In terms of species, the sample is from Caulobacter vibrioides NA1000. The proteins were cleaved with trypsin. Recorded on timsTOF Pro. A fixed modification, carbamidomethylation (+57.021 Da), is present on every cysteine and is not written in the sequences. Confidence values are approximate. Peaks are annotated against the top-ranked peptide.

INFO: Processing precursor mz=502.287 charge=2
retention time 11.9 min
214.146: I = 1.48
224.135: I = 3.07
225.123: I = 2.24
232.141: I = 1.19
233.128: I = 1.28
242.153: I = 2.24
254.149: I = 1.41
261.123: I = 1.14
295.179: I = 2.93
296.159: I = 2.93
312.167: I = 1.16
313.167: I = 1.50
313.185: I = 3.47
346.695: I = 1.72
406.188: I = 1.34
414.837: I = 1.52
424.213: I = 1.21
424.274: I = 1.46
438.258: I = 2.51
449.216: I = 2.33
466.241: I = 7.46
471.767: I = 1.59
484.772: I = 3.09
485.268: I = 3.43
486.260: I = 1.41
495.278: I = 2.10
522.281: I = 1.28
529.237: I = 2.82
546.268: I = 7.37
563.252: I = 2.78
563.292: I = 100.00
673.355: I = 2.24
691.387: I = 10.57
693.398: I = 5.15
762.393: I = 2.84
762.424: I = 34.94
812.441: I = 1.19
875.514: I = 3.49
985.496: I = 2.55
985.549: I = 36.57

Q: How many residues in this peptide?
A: Number of residues: 9.

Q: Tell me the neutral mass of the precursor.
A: Computed: 1002.559 Da. Method: (m/z − 1.00728) × 2.

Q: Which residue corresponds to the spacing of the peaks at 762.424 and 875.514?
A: They sit 113.090 apart, and that matches leucine or isoleucine (L/I) (residue mass 113.084).

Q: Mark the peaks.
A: y2 +GR = 232.14, y4 +YA = 466.24, y5 +P = 563.29, y6 +K = 691.39, y7 +A = 762.42, y8 +L = 875.51, y8^2+ = 438.26, b2 +QL = 242.15, b3 +A = 313.19, y4-NH3 = 449.22, y5-NH3 = 546.27, b2-H2O = 224.14, b2-NH3 = 225.12, b3-H2O = 295.18, b3-NH3 = 296.16, b8-NH3 = 812.44, int(PY-CO) = 233.13, int(PY) = 261.12

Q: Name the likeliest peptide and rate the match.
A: {"QLAKPYAGR": "99%"}

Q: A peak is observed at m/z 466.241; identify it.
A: The ion observed at m/z 466.241 is y4. It represents the last 4 residues (YAGR), charge 1+.